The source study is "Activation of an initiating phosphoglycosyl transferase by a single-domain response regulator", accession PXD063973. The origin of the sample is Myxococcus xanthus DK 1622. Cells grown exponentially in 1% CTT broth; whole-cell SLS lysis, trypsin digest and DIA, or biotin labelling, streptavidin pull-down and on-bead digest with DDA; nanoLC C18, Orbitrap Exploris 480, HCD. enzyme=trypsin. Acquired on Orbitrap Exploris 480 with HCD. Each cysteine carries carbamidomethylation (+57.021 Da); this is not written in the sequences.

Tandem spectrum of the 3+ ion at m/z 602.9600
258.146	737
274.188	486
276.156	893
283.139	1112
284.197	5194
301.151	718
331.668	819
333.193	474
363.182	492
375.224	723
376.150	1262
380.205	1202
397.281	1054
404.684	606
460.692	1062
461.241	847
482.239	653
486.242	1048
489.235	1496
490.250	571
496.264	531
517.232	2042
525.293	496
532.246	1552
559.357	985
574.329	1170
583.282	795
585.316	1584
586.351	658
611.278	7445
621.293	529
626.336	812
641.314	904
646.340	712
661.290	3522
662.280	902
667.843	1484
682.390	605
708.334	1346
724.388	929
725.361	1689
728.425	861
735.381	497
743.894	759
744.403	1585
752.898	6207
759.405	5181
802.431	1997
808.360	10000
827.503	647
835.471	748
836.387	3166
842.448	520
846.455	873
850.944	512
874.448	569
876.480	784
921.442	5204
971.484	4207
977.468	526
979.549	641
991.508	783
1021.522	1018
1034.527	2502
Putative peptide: [Gln->pyro-Glu]-QVRDEPQPDPESIWK
P(correct): 90%
Competing matches: none found
Molecular formula: C80H119N21O27 | Theoretical neutral mass: 1805.8584 Da | Source protein: 2-oxoisovalerate dehydrogenase subunit alpha (MXAN_4564, Q1D3P1) | Position in protein: 315-329 | Species: Myxococcus xanthus | Observed mass: 1805.858 Da | Order not shown by the fragments: Q1-D4, P8-D9, P10-I13, W14-K15
Ion assignments: b5 = 611.278; y6 = 759.405; y8 = 971.484; b7 = 836.387; b6 = 708.334; y6²⁺ = 380.205; y8²⁺ = 486.242; a5 = 583.282; b4 = 482.239; y2 = 333.193